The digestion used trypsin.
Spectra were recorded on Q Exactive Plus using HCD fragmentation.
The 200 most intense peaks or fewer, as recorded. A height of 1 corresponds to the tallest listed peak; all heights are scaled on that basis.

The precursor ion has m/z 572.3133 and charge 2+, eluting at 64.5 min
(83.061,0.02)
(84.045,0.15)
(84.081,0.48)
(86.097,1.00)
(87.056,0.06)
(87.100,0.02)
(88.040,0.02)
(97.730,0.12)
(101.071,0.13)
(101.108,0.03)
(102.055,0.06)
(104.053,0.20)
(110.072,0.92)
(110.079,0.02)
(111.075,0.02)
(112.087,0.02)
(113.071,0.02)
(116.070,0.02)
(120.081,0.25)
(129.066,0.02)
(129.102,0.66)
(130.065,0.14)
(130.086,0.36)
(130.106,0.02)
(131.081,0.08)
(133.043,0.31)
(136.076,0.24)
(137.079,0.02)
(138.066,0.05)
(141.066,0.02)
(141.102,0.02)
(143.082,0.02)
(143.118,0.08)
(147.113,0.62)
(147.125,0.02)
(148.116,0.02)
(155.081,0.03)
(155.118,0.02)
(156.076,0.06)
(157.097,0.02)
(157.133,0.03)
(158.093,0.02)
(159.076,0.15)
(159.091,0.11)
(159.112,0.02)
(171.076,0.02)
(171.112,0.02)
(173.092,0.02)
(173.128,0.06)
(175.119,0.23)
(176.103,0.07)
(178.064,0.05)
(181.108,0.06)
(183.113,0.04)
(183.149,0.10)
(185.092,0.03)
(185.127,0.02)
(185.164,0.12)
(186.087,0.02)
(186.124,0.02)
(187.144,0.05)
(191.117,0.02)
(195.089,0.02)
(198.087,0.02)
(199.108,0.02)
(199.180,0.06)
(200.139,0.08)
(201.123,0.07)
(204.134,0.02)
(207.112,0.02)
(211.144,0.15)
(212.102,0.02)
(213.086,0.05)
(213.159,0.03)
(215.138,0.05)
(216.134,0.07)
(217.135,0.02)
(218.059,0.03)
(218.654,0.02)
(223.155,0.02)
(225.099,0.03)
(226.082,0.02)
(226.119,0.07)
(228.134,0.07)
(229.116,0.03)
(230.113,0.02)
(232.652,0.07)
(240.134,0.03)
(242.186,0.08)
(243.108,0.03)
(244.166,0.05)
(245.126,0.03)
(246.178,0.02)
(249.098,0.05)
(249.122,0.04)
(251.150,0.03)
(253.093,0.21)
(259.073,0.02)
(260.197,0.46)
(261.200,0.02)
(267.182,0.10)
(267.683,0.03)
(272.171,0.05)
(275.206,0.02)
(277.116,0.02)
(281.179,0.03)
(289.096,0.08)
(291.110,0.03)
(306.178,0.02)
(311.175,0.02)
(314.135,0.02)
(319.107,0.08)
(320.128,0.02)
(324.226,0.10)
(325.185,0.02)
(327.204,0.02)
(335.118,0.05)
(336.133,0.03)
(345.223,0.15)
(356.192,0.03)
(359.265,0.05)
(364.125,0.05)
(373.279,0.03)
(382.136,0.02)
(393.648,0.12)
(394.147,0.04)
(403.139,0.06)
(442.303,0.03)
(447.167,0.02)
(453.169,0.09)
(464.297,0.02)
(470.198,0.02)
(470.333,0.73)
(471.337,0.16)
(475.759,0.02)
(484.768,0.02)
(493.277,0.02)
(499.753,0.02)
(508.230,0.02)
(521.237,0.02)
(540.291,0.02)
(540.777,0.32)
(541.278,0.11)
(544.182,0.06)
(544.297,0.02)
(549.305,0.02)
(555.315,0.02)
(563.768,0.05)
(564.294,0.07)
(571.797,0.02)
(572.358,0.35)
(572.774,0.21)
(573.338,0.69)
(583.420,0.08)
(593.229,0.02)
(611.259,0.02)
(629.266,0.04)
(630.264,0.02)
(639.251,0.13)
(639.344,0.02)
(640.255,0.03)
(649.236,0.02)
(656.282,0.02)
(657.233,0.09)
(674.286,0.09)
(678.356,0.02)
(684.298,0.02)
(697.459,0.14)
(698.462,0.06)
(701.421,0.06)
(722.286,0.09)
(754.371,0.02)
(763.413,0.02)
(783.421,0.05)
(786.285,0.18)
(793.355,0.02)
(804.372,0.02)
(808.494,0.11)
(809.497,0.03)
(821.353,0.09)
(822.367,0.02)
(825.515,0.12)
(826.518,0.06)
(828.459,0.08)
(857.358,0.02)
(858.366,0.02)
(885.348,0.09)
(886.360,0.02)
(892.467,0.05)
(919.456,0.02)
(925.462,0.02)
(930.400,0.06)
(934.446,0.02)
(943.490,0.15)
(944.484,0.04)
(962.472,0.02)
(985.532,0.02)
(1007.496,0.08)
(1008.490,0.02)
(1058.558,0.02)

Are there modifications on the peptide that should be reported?
Yes (carbamidomethylation on C3).

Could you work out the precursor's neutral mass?
The value is 1142.612 Da, the product of (m/z − 1.00728) and 2.

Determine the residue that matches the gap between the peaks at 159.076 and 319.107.
Here the gap is 160.031, a match for cysteine (C) with carbamidomethylation with its residue mass of 160.031.

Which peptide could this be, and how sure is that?
TGC[Carbamidomethyl]QNIPIIK, 99%

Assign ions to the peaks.
84.045 (Imm-Q-NH3), 84.081 (Imm-K-NH3), 86.097 (Imm-L/I), 87.056 (Imm-N), 87.100 (Imm-L/I iso1), 101.071 (Imm-Q), 101.108 (Imm-K), 129.102 (y1-H2O), 130.086 (y1-NH3), 130.106 (y1-H2O iso1), 131.081 (a2), 133.043 (Imm-C(cam)), 141.066 (b2-H2O), 147.113 (y1), 148.116 (y1 iso1), 159.076 (b2), 242.186 (y2-H2O), 260.197 (y2), 261.200 (y2 iso1), 291.110 (a3), 319.107 (b3), 324.226 (internal IPI), 325.185 (internal NIP), 356.192 (internal QNI), 373.279 (y3), 403.139 (internal C[Carbamidomethyl]QN), 447.167 (b4), 470.333 (y4), 471.337 (y4 iso1), 484.768 (y8-NH3++), 493.277 (y8++), 544.182 (b5-NH3), 583.420 (y5), 656.282 (b6-H2O), 674.286 (b6), 697.459 (y6), 698.462 (y6 iso1), 808.494 (y7-NH3), 809.497 (y7-NH3 iso1), 825.515 (y7), 826.518 (y7 iso1)